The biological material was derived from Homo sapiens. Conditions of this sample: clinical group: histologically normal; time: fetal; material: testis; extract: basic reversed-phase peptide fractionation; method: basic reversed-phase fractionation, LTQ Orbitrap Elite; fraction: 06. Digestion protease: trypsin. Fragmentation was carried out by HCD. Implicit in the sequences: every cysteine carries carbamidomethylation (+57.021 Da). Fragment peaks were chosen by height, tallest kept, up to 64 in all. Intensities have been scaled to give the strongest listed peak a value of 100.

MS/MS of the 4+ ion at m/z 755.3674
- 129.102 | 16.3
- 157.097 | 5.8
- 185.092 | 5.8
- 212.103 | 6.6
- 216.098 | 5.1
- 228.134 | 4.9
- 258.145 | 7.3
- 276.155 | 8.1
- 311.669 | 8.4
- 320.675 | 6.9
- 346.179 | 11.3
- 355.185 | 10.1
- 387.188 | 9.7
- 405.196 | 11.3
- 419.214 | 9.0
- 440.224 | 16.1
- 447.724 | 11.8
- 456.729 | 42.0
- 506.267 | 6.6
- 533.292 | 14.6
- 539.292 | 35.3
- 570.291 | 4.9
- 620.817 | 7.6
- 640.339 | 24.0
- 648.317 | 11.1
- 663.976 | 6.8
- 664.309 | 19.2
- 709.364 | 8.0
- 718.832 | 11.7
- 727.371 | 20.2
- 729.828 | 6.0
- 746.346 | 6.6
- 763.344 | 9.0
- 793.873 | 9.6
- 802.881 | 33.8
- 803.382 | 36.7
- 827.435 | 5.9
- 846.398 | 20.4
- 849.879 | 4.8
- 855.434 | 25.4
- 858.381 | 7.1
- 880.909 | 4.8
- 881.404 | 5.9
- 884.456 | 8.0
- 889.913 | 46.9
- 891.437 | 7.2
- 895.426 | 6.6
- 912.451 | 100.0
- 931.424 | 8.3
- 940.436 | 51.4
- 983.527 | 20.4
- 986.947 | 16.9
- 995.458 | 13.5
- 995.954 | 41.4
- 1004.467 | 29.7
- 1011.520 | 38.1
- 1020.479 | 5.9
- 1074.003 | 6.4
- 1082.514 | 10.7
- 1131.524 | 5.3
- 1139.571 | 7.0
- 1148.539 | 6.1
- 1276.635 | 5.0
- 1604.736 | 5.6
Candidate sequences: {"RGPEVTSQGVQTSSPACKQEKDDKEEK": "high"}
Modified residues: only the fixed ones; Formula: C122H204N38O49S; Intensity explained: 92%; Protein: Ataxin-2 (ATXN2, Q99700); Position in protein: 876-902; Protein's organism: Homo sapiens; Precursor neutral mass: 3017.440 Da; Residues whose order the peaks leave open: R1-E4, P15-A16, E26-K27
Fragment annotation:
- 129.102 | 16.3 <y1-H2O>
- 157.097 | 5.8 <int. GV>
- 185.092 | 5.8 <int. SP>
- 212.103 | 6.6 <b4-NH3^2+>
- 216.098 | 5.1 <int. SQ>
- 228.134 | 4.9 <int. VQ>
- 258.145 | 7.3 <y2-H2O>
- 276.155 | 8.1 <y2>
- 311.669 | 8.4 <b6-H2O^2+>
- 320.675 | 6.9 <b6^2+>
- 346.179 | 11.3 <unassigned>
- 355.185 | 10.1 <b7-H2O^2+>
- 387.188 | 9.7 <y3-H2O>
- 405.196 | 11.3 <y3>
- 419.214 | 9.0 <b8-H2O^2+>
- 440.224 | 16.1 <b4>
- 447.724 | 11.8 <b9-H2O^2+>
- 456.729 | 42.0 <b9^2+>
- 506.267 | 6.6 <b10^2+>
- 533.292 | 14.6 <y4>
- 539.292 | 35.3 <b5>
- 570.291 | 4.9 <b11^2+>
- 620.817 | 7.6 <b12^2+>
- 640.339 | 24.0 <b6>
- 648.317 | 11.1 <y5>
- 663.976 | 6.8 <unassigned>
- 664.309 | 19.2 <unassigned>
- 709.364 | 8.0 <b7-H2O>
- 718.832 | 11.7 <y11^2+>
- 727.371 | 20.2 <b7>
- 729.828 | 6.0 <unassigned>
- 746.346 | 6.6 <unassigned>
- 763.344 | 9.0 <y6>
- 793.873 | 9.6 <y13-H2O^2+>
- 802.881 | 33.8 <y13^2+>
- 803.382 | 36.7 <y13^2+ M+1>
- 827.435 | 5.9 <a8>
- 846.398 | 20.4 <y14^2+>
- 849.879 | 4.8 <unassigned>
- 855.434 | 25.4 <b8>
- 858.381 | 7.1 <unassigned>
- 880.909 | 4.8 <y15-H2O^2+>
- 881.404 | 5.9 <y15-NH3^2+>
- 884.456 | 8.0 <a9>
- 889.913 | 46.9 <y15^2+>
- 891.437 | 7.2 <y7>
- 895.426 | 6.6 <b9-NH3>
- 912.451 | 100.0 <b9>
- 931.424 | 8.3 <y16-H2O^2+>
- 940.436 | 51.4 <y16^2+>
- 983.527 | 20.4 <a10>
- 986.947 | 16.9 <unassigned>
- 995.458 | 13.5 <y17-H2O^2+>
- 995.954 | 41.4 <y17-NH3^2+>
- 1004.467 | 29.7 <y17^2+>
- 1011.520 | 38.1 <b10>
- 1020.479 | 5.9 <y8>
- 1074.003 | 6.4 <y19-NH3^2+>
- 1082.514 | 10.7 <y19^2+>
- 1131.524 | 5.3 <y9-NH3>
- 1139.571 | 7.0 <b11>
- 1148.539 | 6.1 <y9>
- 1276.635 | 5.0 <y10>
- 1604.736 | 5.6 <y13>